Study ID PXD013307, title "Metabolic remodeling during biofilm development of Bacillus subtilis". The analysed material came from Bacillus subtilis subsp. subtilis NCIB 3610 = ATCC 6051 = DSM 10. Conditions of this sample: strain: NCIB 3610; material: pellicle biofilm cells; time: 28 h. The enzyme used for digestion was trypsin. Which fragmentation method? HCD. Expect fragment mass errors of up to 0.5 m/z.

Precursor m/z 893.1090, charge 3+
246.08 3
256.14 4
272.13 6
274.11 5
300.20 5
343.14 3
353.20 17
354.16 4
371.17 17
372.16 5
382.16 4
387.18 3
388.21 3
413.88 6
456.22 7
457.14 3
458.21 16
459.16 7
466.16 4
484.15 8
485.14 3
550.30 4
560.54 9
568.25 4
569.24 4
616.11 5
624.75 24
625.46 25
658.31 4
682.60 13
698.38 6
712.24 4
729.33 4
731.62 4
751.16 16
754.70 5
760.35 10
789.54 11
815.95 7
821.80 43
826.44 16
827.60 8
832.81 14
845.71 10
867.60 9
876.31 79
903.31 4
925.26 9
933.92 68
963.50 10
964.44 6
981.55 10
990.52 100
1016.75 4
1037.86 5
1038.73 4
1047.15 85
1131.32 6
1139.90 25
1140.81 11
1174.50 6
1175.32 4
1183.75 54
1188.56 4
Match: GSAPSWLLDSYHDERHPAAEGLLR, 99%
PTMs: none | Elemental formula: C118H177N35O37 | Monoisotopic mass: 2676.3045 Da | Mass error: +0.3 ppm | Matched intensity: 43% | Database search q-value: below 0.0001 | Source protein: Uncharacterized aromatic compound monooxygenase YhjG (yhjG, O07561) | Organism: Bacillus subtilis | Order not fixed by the main ion series: G1-A3, P4-S5, W6-L8, A19-E20, G21-R24
Annotation:
- 458.21: y4
- 658.31: y6 +AE
- 729.33: y7 +A
- 826.44: y8 +P
- 413.88: y8++
- 963.50: y9 +H
- 560.54: y10++ +R
- 624.75: y11++ +E
- 682.60: y12++ +D
- 751.16: y13++ +H
- 832.81: y14++ +Y
- 876.31: y15++ +S
- 933.92: y16++ +D
- 1139.90: y19++ +WLL
- 760.35: y19+++
- 821.80: y21+++ +PS
- 382.16: b5-H2O
- 568.25: b6-H2O
- 459.16: y4 iso1
- 827.60: y8 iso1
- 964.44: y9 iso1